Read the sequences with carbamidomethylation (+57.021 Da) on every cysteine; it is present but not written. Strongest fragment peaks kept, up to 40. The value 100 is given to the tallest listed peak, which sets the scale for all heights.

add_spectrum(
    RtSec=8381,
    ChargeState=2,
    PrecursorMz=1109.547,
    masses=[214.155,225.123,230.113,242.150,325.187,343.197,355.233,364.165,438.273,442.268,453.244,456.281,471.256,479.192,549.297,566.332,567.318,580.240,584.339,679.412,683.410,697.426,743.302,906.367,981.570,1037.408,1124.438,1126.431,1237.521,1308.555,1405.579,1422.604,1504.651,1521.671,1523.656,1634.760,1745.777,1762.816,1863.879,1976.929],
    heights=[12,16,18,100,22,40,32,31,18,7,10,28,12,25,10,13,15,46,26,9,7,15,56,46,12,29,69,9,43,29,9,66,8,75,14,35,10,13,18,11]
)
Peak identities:
364.165 y3+ +CGK
479.192 y4+ +D
580.240 y5+ +T
743.302 y6+ +Y
906.367 y7+ +Y
1037.408 y8+ +M
1124.438 y9+ +S
1237.521 y10+ +L
1308.555 y11+ +A
1422.604 y12+ +N
1521.671 y13+ +V
1634.760 y14+ +I
1762.816 y15+ +Q
1976.929 y17+ +LT
242.150 b2+ +IQ
355.233 b3+ +L
456.281 b4+ +T
584.339 b5+ +Q
697.426 b6+ +I
981.570 b9+ +VNA
1405.579 y12-NH3+
1504.651 y13-NH3+
1745.777 y15-NH3+
225.123 b2-NH3+
438.273 b4-H2O+
566.332 b5-H2O+
567.318 b5-NH3+
679.412 b6-H2O+
214.155 a2+
230.113 int TQ
325.187 int QLT-H2O
343.197 int QLT
442.268 int TQIV
471.256 int QLTQ
Peptide candidates:
  IQLTQIVNALSMYYTDCGK [99%]
Molecular formula: C97H156N24O31S2 | Theoretical neutral mass: 2217.0810 Da | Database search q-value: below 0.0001 | Source protein: Type II secretion system core protein G (B9G79_10910, A0A1Z3N999) | Location: 47-65 | Organism: Bdellovibrio bacteriovorus | Observed mass: 2217.079 Da | Stretches of unproven order: I1-Q2, C17-K19

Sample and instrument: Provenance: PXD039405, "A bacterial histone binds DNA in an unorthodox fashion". Sample conditions: organism: Bdellovibrio bacteriovorus; material: cells; extract: whole cell extract; method: Q Exactive, HCD, 120 min gradient. Proteolytic enzyme: trypsin. Ion dissociation was performed by HCD.